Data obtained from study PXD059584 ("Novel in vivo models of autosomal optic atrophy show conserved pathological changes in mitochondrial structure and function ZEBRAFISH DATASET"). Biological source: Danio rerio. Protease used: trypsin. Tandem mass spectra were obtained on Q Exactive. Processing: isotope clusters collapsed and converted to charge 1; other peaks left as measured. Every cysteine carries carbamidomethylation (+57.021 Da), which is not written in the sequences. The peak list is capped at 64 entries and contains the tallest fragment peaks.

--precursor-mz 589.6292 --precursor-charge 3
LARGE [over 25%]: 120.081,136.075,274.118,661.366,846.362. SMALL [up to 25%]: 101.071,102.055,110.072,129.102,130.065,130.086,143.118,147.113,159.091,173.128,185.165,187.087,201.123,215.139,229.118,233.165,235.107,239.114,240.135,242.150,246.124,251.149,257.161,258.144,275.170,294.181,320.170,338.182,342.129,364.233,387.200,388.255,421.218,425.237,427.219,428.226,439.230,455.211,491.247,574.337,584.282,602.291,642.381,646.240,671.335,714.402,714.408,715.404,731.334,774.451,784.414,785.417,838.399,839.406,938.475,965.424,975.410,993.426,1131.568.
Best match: SIHTYEDFLSWIQK
Reliability: confident, 99%
Elemental formula: C83H119N19O24
Precursor mass error: -1.0 ppm
Bond coverage: 12 of 13
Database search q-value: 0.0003
Source protein: Vitellogenin 7 precursor (vtg7, A3KMS4)
Protein positions: 1340-1353
Cleavage: one end was not made by the enzyme
Order not fixed by the main ion series: S1-I2
Marked peaks: y1 (147.113) | y2 (275.170) | y3 (388.255) | y4 (574.337) | y5 (661.366) | y6 (774.451) | b2 (201.123) | b3 (338.182) | b4 (439.230) | b5 (602.291) | b6 (731.334) | b7 (846.362) | b8 (993.426) | y1-H2O (129.102) | y1-NH3 (130.086) | y2-H2O (257.161) | y2-NH3 (258.144) | b3-H2O (320.170) | b4-H2O (421.218) | b5-H2O (584.282) | b8-H2O (975.410) | a2 (173.128) | int HT (239.114) | int IQ (242.150) | int SW-CO (246.124) | int IH (251.149) | int SW (274.118) | int LSW (387.200) | int WIQ (428.226) | immonium Q (101.071) | immonium E (102.055) | immonium H (110.072) | immonium F (120.081) | immonium Y (136.075) | immonium W (159.091)